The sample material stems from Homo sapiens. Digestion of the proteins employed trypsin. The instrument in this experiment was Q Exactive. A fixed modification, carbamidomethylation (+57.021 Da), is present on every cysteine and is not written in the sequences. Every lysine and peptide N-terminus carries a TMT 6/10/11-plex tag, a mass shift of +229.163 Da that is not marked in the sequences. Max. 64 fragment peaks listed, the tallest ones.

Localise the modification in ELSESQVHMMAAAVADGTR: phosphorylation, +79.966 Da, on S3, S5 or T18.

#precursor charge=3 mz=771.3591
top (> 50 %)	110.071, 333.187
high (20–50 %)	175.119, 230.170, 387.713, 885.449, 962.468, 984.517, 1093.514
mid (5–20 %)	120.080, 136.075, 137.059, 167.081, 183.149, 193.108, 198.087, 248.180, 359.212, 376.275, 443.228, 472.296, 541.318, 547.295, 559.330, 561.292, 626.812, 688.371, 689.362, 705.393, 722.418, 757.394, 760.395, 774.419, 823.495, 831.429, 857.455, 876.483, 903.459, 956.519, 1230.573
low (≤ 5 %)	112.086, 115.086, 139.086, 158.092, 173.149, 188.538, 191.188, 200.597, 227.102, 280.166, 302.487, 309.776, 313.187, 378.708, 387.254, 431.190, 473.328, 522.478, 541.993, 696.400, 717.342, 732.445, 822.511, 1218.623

The ions b3 at 559.330 and b4 at 688.371 fit S5 and not S3. Modification at S5 explains y3 at 333.187, y10 at 962.468 and y11 at 1093.514; modification at T18 does not. Site: S5. Peptide: ELSES[Phospho]QVHMMAAAVADGTR.

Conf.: 0.99
Matched peaks: y1 +R at 175.12; y3 +GT at 333.19; y7 at 689.36; y8 +A at 760.40; y9 +A at 831.43; y10 +M at 962.47; y11 +M at 1093.51; y12 +H at 1230.57; b1 +E at 359.21; b2 +L at 472.30; b3 +S at 559.33; b4 +E at 688.37; y1-NH3 at 158.09; y4-NH3 at 431.19; b3-H2O at 541.32; b5-H3PO4 at 757.39; b6-H3PO4 at 885.45; b7-H3PO4 at 984.52; b8-H3PO4++ at 561.29; b9-H3PO4++ at 626.81; int AAAV at 313.19; immonium H at 110.07; immonium R-NH3 at 112.09; tag ion at 230.17